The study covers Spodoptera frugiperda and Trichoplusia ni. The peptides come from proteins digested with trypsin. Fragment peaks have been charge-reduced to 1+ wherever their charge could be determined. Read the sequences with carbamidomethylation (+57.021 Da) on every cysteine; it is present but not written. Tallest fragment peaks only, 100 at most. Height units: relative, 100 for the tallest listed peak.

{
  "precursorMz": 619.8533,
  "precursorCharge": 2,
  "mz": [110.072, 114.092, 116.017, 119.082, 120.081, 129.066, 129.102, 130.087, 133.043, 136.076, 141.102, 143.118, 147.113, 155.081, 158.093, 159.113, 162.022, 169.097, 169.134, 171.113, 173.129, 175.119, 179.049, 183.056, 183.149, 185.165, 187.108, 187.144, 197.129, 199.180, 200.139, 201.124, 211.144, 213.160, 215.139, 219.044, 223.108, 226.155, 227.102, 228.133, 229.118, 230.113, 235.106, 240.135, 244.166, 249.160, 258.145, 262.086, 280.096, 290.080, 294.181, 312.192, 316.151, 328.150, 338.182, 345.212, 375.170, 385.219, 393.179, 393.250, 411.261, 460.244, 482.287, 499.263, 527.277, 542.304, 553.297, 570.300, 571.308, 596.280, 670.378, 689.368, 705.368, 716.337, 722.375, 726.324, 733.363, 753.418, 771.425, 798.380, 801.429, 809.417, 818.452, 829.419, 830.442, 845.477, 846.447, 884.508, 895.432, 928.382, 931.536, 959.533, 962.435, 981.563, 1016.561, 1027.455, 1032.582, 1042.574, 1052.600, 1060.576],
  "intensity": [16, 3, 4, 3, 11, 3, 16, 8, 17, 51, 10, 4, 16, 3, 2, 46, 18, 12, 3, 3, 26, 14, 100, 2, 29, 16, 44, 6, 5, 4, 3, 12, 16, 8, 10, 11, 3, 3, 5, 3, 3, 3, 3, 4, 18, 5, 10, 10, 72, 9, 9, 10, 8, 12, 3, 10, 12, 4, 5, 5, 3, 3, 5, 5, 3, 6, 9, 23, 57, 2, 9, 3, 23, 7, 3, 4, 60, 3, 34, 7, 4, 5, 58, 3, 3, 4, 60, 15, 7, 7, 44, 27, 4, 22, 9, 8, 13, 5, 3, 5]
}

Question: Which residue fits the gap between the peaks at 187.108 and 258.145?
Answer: Between the peaks lies a gap of 71.037, matching alanine (A), for which the residue mass is 71.037.

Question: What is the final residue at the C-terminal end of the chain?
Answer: Lysine, K.

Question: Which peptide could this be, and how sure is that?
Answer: SVAPLTVPETPK
Confidence: 99%
Alternative assignments: nothing close

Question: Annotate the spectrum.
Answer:
y1-H2O	129.102
y1-NH3	130.087
y1	147.113
a2	159.113
b2-H2O	169.097
b2	187.108
y2-H2O	226.155
b3-H2O	240.135
y2	244.166
b3	258.145
internal PLT-H2O	294.181
internal PLT	312.192
internal PET	328.150
y3	345.212
internal PLTV	411.261
y5-H2O	553.297
y5	571.308
y6	670.378
y7-H2O	753.418
y7	771.425
y8	884.508
y9	981.563
y10	1052.600

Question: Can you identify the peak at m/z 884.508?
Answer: The ion observed at m/z 884.508 is y8. It represents the last 8 residues (LTVPETPK), charge 1+.

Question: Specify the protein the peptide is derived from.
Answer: Targeting protein for Xklp2 (LOC118264619, A0A9R0EH65, Spodoptera frugiperda), residues 459 to 470.

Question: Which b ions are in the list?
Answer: b2 and b3.

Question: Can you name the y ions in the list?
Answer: y1, y2, y3, y5, y6, y7, y8, y9 and y10.